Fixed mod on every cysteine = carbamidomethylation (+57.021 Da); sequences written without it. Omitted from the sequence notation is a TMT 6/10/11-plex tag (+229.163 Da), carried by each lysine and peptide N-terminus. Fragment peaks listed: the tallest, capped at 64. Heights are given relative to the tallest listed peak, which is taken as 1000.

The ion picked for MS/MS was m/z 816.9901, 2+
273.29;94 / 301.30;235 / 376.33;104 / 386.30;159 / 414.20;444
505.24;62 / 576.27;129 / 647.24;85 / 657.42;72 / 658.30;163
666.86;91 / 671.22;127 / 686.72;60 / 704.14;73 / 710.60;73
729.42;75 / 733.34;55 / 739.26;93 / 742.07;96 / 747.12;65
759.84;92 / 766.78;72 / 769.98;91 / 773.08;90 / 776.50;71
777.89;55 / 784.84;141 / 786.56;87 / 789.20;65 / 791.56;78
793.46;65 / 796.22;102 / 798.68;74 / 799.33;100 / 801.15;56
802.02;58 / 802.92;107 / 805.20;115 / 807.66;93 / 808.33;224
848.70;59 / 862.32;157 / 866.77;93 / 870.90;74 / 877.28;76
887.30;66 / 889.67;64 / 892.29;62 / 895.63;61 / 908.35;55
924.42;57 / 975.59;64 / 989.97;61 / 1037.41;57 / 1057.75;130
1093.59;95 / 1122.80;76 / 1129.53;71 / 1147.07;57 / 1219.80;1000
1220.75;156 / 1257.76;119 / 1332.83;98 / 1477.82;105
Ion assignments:
273.29 → a1
301.30 → b1
376.33 → y1
386.30 → a2
414.20 → b2
505.24 → y2
576.27 → y3
647.24 → y4
658.30 → b4
666.86 → y10(2+)
808.33 → p-H2O(2+)
862.32 → y6
975.59 → y7
1057.75 → b8
1122.80 → y8
1219.80 → y9
1220.75 → y9 isotope
1257.76 → b10
1332.83 → y10
Peptide call: AIPFLNTAAEK 99%
Mods: only the fixed ones | Molecular formula: C70[13C]8H127N15[15N]2O20 | Monoisotopic mass: 1631.9652 Da | Mass error: +0.3 ppm | Share of listed intensity explained: 51% | Protein match: Tetratricopeptide repeat protein (PAPYR_7895, A0ABQ8UHF6)

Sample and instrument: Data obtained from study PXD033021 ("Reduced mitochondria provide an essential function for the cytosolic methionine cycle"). The sample material stems from Paratrimastix pyriformis. The sample: material: cells; tmt channels: differential centrifugation subcellular fractions (LOPIT). The digesting enzyme was trypsin. Setup: Orbitrap Fusion, CID. Low-resolution MS/MS; allow 0.5 m/z on fragment masses.